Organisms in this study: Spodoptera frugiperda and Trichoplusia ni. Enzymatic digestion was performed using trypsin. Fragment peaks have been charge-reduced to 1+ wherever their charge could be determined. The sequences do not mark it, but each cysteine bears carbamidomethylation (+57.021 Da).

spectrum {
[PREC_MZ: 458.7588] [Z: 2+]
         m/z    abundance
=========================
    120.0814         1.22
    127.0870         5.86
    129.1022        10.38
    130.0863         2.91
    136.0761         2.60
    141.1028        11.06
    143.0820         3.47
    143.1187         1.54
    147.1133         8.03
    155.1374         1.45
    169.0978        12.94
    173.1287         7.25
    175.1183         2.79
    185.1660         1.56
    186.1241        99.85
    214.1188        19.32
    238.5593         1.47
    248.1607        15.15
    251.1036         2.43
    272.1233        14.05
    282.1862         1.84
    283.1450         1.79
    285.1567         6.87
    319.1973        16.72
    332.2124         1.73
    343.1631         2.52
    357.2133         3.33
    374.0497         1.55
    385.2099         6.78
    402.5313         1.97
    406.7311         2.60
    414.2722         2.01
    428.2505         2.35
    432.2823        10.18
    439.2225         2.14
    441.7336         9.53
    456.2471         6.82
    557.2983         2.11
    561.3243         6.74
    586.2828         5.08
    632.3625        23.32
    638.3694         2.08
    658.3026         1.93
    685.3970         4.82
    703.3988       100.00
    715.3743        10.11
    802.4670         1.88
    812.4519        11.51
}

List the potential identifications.
NVAAEIATK (0.99)

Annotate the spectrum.
147.11 [y1]; 248.16 [y2]; 319.20 [y3]; 432.28 [y4]; 561.32 [y5]; 632.36 [y6]; 703.40 [y7]; 802.47 [y8]; 214.12 [b2]; 285.16 [b3]; 129.10 [y1-H2O]; 130.09 [y1-NH3]; 414.27 [y4-H2O]; 186.12 [a2]; 143.08 [int. AA]; 272.12 [int. AAE]; 385.21 [int. AAEI]

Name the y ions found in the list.
y1, y2, y3, y4, y5, y6, y7 and y8.

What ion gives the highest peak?
That's y7 at m/z 703.3988, in other words the last 7 residues (AAEIATK), charge 1+.

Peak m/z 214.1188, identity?
It is b2 at m/z 214.1188: the first 2 residues (NV), charge 1+.

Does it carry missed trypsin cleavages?
Zero missed sites.